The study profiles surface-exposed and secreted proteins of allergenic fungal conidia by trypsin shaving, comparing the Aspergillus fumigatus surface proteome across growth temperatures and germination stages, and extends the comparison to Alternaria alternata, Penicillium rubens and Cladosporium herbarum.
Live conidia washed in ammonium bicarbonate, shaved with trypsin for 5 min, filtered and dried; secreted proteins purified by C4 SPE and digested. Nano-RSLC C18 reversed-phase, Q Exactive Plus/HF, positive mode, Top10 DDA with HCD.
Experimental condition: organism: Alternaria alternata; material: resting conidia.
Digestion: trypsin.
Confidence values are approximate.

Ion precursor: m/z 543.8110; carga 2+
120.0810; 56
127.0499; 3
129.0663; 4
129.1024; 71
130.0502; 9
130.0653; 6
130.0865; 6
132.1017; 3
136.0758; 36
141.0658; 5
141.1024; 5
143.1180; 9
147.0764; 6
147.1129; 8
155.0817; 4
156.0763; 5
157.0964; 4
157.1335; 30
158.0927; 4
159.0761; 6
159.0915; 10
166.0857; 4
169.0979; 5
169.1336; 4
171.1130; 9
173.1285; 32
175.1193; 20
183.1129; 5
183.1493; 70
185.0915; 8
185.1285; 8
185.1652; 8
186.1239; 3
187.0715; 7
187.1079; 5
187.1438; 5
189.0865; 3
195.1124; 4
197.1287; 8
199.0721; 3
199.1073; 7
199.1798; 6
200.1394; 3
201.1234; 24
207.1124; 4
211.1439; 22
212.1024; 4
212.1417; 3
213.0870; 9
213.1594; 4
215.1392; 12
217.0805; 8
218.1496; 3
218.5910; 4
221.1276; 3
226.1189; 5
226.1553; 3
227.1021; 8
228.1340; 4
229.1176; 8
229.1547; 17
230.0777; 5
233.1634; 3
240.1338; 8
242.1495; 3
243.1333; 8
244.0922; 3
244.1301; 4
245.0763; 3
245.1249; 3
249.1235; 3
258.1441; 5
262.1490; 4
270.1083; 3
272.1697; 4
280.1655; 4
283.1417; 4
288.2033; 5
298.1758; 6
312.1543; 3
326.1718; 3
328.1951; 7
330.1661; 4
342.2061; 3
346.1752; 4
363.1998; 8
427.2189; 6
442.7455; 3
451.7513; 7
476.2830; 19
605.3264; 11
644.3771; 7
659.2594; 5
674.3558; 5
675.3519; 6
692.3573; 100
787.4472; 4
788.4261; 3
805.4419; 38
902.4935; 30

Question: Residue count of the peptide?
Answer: The peptide has 10 residues.

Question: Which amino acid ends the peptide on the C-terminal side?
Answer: Arginine, R.

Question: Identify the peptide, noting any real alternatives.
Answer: AIPLSEITSR, 99%

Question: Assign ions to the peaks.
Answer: 157.1335 = a2 | 158.0927 = y1-NH3 | 175.1193 = y1 | 185.1285 = b2 | 245.1249 = y2-NH3 | 262.1490 = y2 | 280.1655 = internal PLS-H2O | 298.1758 = internal PLS | 312.1543 = internal LSE-H2O | 330.1661 = internal LSE | 346.1752 = y3-NH3 | 363.1998 = y3 | 427.2189 = internal PLSE | 442.7455 = y8-H2O 2+ | 451.7513 = y8 2+ | 476.2830 = y4 | 605.3264 = y5 | 692.3573 = y6 | 805.4419 = y7 | 902.4935 = y8

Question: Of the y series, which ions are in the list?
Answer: y1, y2, y3, y4, y5, y6, y7 and y8.

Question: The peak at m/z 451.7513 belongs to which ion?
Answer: The peak at m/z 451.7513 comes from y8 2+, that is, the last 8 residues (PLSEITSR), charge 2+.

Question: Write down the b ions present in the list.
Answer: b2.

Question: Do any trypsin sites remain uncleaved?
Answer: No site was missed.